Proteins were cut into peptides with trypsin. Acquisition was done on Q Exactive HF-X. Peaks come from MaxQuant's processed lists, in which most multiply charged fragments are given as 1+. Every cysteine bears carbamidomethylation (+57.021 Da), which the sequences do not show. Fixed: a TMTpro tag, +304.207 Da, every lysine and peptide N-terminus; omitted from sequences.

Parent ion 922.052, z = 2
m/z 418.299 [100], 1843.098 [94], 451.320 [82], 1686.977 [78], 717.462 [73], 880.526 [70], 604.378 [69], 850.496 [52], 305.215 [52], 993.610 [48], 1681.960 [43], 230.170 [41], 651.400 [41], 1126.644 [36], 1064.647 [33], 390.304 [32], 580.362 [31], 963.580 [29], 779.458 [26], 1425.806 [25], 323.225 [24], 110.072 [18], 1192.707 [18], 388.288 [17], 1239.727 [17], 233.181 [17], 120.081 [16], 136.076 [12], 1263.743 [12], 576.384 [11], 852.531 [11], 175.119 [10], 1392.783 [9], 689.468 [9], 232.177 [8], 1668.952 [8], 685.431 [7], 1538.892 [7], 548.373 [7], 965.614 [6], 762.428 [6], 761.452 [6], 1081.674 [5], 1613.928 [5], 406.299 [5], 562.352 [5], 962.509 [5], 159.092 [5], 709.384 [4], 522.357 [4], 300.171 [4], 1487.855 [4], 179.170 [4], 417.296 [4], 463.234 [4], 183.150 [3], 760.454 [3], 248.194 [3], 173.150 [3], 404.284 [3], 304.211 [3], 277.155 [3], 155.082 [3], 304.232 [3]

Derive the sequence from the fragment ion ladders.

With a charge of 2+, the precursor at m/z 922.052 amounts to 1842.089 Da as a neutral molecule.

The y series is read from the C-terminus and starts from water plus a proton (19.018):
y1 451.320: +432.302 = K(+304.21)
y2 580.362: +129.042 = E
y3 651.400: +71.038 = A
y4 779.458: +128.058 = Q
y5 850.496: +71.038 = A
y6 963.580: +113.084 = L/I
y7 1126.644: +163.064 = Y
y8 1239.727: +113.083 = L/I
y9 1425.806: +186.079 = W
MH+ - last y ion: 417.29 = L/I with the terminal +304.21

The b series goes from the N-terminus, and its starting value is a proton (1.007):
b1 418.299: +417.292 = L/I with the terminal +304.21
b2 604.378: +186.079 = W
b3 717.462: +113.084 = L/I
b4 880.526: +163.064 = Y
b5 993.610: +113.084 = L/I
b6 1064.647: +71.037 = A
b7 1192.707: +128.060 = Q
b8 1263.743: +71.036 = A
b9 1392.783: +129.040 = E
Gap from the last b ion to MH+ - H2O: 432.30 = K(+304.21)

We match the spectrum to LWLYLAQAEK, calculated mass 1842.090 Da. The mass differences alone cannot distinguish L from I.

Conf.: 0.99
Fragment matches: {"136.076": "imm(Y)", "159.092": "imm(W)", "277.155": "int(LY)", "300.171": "int(WL)", "305.215": "cleaved tag", "390.304": "a1", "418.299": "b1", "451.320": "y1", "463.234": "int(WLY)", "562.352": "y2-H2O", "576.384": "a2", "580.362": "y2", "604.378": "b2", "651.400": "y3", "689.468": "a3", "717.462": "b3", "761.452": "y4-H2O", "762.428": "y4-NH3", "779.458": "y4", "850.496": "y5", "852.531": "a4", "880.526": "b4", "963.580": "y6", "965.614": "a5", "993.610": "b5", "1064.647": "b6", "1126.644": "y7", "1192.707": "b7", "1239.727": "y8", "1263.743": "b8", "1392.783": "b9", "1425.806": "y9", "1843.098": "prec"}